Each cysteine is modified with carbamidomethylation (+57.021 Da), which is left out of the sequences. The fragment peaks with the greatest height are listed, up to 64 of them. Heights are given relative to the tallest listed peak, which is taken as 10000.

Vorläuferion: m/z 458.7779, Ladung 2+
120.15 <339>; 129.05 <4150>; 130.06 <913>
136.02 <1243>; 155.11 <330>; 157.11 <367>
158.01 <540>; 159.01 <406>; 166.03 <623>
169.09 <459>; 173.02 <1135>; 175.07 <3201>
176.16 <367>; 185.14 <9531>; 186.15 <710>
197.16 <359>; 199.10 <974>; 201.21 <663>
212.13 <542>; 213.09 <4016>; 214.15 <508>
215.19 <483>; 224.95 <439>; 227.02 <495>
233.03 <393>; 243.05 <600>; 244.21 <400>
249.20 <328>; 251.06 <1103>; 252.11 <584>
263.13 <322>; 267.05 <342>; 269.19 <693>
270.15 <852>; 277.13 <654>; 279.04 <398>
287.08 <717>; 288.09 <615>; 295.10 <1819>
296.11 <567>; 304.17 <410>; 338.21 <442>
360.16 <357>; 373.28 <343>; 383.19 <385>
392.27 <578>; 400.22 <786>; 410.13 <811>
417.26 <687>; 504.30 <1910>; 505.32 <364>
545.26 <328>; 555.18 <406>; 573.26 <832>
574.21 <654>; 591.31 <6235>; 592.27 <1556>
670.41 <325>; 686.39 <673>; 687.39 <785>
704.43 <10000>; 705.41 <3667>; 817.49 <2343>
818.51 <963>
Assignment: VLLSSLER (confidence 99%)
Elemental formula: C40H73N11O13; Intensity explained: 60%; Cleavages seen: 7 of 7; Neutral mass: 915.541 Da
Ions assigned: y1-H2O at 157.11 | y1 at 175.07 | a2 at 185.14 | b2 at 213.09 | y2 at 304.17 | y3 at 417.26 | y4 at 504.30 | y4+i at 505.32 | y5-H2O at 573.26 | y5 at 591.31 | y5+i at 592.27 | y6-H2O at 686.39 | y6-NH3 at 687.39 | y6 at 704.43 | y6+i at 705.41 | y7 at 817.49 | y7+i at 818.51

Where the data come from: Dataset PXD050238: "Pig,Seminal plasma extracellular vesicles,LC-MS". Taxon: Sus scrofa domesticus. Conditions of this sample: strain: Yorkshire; material: seminal plasma extracellular vesicles; extract: ultracentrifugation-isolated vesicles, urea lysis, FASP trypsin digest. The sample was digested using trypsin. Fragment spectra were generated by HCD and measured on Orbitrap Fusion. Fragment masses are of low resolution, good to about 0.5 m/z.